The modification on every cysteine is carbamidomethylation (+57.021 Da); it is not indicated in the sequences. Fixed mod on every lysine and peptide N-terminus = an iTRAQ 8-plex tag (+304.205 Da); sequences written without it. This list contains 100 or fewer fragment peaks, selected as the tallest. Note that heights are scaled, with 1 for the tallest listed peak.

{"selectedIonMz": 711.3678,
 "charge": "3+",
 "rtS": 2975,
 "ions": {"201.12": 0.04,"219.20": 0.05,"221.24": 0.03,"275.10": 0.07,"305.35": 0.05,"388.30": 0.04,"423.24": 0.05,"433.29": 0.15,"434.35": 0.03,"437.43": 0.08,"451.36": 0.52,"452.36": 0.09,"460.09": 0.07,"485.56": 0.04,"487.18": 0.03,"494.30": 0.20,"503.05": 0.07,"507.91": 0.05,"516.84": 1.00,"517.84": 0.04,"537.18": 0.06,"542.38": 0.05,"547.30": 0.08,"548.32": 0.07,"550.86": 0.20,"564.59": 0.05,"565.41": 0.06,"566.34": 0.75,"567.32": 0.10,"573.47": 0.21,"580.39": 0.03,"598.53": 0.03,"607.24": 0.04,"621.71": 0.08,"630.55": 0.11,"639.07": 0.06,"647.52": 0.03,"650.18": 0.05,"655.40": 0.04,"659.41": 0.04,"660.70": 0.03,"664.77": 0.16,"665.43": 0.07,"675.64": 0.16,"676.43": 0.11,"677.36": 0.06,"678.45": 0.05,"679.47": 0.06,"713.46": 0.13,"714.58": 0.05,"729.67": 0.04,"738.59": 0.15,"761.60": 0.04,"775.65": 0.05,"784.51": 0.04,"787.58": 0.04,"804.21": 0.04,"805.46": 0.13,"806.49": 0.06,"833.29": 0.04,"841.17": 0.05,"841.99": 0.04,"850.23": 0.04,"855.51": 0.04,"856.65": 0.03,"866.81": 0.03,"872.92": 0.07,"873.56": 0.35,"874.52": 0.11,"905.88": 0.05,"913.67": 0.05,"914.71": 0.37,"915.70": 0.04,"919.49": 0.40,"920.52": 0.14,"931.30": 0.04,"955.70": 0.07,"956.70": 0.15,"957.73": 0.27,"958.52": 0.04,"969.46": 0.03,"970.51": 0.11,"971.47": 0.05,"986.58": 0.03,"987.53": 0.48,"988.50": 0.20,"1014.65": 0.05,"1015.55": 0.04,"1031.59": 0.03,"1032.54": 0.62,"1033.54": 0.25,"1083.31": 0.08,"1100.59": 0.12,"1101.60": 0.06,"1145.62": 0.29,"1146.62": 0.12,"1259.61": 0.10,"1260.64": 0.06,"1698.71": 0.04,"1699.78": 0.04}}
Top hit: QNEENILNCFDK
Confidence: 99%
Modified residues: only the fixed ones
Theoretical neutral mass: 2131.0829 Da
Precursor error: -0.6 ppm
Intensity explained: 65%
Bond coverage: 10 of 11
Neutral mass: 2131.082 Da
Assigned peaks:
m/z 433.29: b1
m/z 451.36: y1
m/z 452.36: y1 isotope
m/z 494.30: y5++
m/z 516.84: b6++
m/z 547.30: b2
m/z 550.86: y6++
m/z 566.34: y2
m/z 567.32: y2 isotope
m/z 573.47: b7++
m/z 630.55: b8++
m/z 659.41: b3-NH3
m/z 664.77: y8++
m/z 713.46: y3
m/z 714.58: y3 isotope
m/z 805.46: b4
m/z 806.49: b4 isotope
m/z 855.51: y4-H2O
m/z 873.56: y4
m/z 874.52: y4 isotope
m/z 919.49: b5
m/z 920.52: b5 isotope
m/z 970.51: y5-NH3
m/z 971.47: y5-NH3 isotope
m/z 987.53: y5
m/z 988.50: y5 isotope
m/z 1032.54: b6
m/z 1033.54: b6 isotope
m/z 1100.59: y6
m/z 1101.60: y6 isotope
m/z 1145.62: b7
m/z 1146.62: b7 isotope
m/z 1259.61: b8
m/z 1260.64: b8 isotope

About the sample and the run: Organism of origin: Rattus rattus. Sample conditions: material: INS-1E insulinoma cells; strain: INS-1E. Protease used: trypsin. MS/MS on LTQ Orbitrap Velos, fragmentation by CID. Fragments were measured at unit resolution, so match them within 0.5 m/z.